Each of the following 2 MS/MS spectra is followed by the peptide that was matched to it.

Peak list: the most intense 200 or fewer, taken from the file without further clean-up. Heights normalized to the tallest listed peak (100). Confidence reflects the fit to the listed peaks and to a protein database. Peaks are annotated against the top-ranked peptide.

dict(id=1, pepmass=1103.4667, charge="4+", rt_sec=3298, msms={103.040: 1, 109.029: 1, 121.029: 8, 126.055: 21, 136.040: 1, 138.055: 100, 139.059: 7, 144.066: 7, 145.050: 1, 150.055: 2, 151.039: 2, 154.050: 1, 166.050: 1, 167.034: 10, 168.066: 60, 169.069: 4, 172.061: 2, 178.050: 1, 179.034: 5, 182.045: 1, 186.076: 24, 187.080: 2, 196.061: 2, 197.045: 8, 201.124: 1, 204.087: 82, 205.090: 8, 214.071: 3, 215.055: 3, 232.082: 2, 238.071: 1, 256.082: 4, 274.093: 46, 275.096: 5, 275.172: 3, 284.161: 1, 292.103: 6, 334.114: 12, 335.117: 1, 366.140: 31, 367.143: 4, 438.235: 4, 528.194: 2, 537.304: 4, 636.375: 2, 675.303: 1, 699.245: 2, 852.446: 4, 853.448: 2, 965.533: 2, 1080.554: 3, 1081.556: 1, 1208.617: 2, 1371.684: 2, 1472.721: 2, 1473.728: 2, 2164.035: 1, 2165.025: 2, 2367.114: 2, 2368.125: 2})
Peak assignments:
ion	m/z
y3 +GAK	275.172
y4 +Y	438.235
y5 +V	537.304
y6 +V	636.375
y8 +SE	852.446
y9 +I	965.533
y10 +D	1080.554
y11 +Q	1208.617
y12 +Y	1371.684
y13 +T	1472.721
b2 +SI	201.124
b3-18	284.161
b6-17	675.303
HexNAc fragment oxonium	138.055
HexNAc fragment oxonium	144.066
HexNAc-2H2O oxonium	168.066
HexNAc-H2O oxonium	186.076
HexNAc oxonium	204.087
NeuAc-H2O oxonium	274.093
NeuAc oxonium	292.103
HexHexNAc oxonium	366.140
Hex2HexNAc oxonium	528.194
Y0	2164.035
Y1	2367.114
HexNAc fragment oxonium+i	139.059
HexNAc-2H2O oxonium+i	169.069
HexNAc-H2O oxonium+i	187.080
HexNAc oxonium+i	205.090
NeuAc-H2O oxonium+i	275.096
HexHexNAc oxonium+i	367.143
y8+i	853.448
y10+i	1081.556
y13+i	1473.728
Y0+i	2165.025
Y1+i	2368.125
Peptide: SITFN(HexNAc5Hex4NeuAc2)ETYQDISEVVYGAK as its M+1 isotope - very likely, 90%
Intensity explained: 82%
Bonds covered: 11 of 18
Order not fixed by the main ion series: S1-I2, T3-E6, S12-E13, G17-K19

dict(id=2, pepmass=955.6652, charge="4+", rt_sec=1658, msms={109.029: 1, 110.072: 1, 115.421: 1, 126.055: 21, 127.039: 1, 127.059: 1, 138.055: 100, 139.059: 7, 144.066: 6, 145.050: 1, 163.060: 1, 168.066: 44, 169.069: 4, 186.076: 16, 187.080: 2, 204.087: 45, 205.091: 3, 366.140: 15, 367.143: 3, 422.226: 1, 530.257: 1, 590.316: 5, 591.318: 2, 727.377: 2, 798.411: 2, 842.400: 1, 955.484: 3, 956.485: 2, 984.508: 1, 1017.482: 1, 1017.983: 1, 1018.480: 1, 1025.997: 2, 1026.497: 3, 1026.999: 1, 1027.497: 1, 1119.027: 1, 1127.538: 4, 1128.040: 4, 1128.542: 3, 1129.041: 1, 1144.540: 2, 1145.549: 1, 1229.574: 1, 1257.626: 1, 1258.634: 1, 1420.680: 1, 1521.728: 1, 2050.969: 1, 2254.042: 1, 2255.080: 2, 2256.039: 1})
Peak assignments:
ion	m/z
y6	590.316
y7 +H	727.377
y8 +A	798.411
y11 +C(cam)SV	1144.540
y12 +I	1257.626
y13 +Y	1420.680
HexNAc fragment oxonium	138.055
HexNAc fragment oxonium	144.066
HexNAc-2H2O oxonium	168.066
HexNAc-H2O oxonium	186.076
HexNAc oxonium	204.087
HexHexNAc oxonium	366.140
Y0^2	1025.997
Y1^2	1127.538
Y1	2254.042
HexNAc fragment oxonium+i	139.059
HexNAc-2H2O oxonium+i	169.069
HexNAc-H2O oxonium+i	187.080
HexNAc oxonium+i	205.091
HexHexNAc oxonium+i	367.143
y6+i	591.318
Y0^2+i	1026.497
Y0^2+2i	1026.999
Y0^2+3i	1027.497
Y1^2+i	1128.040
Y1^2+2i	1128.542
Y1^2+3i	1129.041
y11+i	1145.549
y12+i	1258.634
Peptide: SSLNQTYIC(cam)SVAHPASSTK plus an N-glycan near 1769 Da; its composition is open - very likely, 90%

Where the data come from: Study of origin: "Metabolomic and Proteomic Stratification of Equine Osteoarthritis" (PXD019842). The sample under study is from Equus caballus. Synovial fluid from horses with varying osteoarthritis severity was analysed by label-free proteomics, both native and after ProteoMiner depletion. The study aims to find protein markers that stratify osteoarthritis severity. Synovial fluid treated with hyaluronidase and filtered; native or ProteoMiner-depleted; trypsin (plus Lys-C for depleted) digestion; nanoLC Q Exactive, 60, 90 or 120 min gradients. The enzyme used for digestion was trypsin. Instrument = Q Exactive.